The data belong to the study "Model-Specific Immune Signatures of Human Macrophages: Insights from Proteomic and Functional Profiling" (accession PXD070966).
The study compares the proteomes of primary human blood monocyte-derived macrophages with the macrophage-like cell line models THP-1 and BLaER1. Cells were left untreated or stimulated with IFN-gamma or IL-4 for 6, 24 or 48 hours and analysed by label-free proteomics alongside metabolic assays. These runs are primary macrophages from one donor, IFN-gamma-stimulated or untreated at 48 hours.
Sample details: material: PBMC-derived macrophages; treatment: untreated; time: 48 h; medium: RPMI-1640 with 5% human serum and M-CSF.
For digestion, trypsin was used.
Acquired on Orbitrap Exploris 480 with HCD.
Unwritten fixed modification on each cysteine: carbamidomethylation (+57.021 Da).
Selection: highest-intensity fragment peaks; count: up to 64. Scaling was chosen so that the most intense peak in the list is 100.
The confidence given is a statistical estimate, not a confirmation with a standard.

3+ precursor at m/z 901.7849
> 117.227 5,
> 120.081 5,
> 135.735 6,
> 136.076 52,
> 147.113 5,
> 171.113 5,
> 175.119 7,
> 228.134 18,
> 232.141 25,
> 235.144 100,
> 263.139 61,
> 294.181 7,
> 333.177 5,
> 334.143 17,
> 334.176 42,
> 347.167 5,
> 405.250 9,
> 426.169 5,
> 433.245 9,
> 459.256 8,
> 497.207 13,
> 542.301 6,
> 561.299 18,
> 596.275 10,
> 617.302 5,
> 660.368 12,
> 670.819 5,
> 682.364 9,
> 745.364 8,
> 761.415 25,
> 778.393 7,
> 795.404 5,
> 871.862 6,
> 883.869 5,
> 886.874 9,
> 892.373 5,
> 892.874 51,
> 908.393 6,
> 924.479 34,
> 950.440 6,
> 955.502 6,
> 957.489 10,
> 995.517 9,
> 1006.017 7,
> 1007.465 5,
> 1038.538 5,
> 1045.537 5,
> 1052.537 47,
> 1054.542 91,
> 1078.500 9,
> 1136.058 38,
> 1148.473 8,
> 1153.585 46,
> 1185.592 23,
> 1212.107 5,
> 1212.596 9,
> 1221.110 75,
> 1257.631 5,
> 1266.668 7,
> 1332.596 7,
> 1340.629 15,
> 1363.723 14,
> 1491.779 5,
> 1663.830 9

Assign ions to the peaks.
imm Y: 136.076
int VA: 171.113
y1: 175.119
y2: 232.141
a2: 235.144
b2: 263.139
int AVM[+31.9898]: 334.143
b3: 334.176
y3: 347.167
a4: 405.250
b4: 433.245
y5: 561.299
b5: 596.275
int PPHIGD: 617.302
y6: 660.368
b12++: 670.819
y13++: 682.364
y7: 761.415
y8: 924.479
y18++: 957.489
y9: 995.517
y19++: 1006.017
y20-H2O++: 1045.537
y10: 1052.537
y20++: 1054.542
y21++: 1136.058
y11: 1153.585
y22++: 1185.592
y23-H2O++: 1212.107
y23-NH3++: 1212.596
y23++: 1221.110
y12: 1266.668
b12: 1340.629
y13: 1363.723
y14: 1491.779
y16: 1663.830

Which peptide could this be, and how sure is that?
{"YVAVM[+31.9898]PPHIGDQPLTGAYTVTLDGR": "fairly confident"}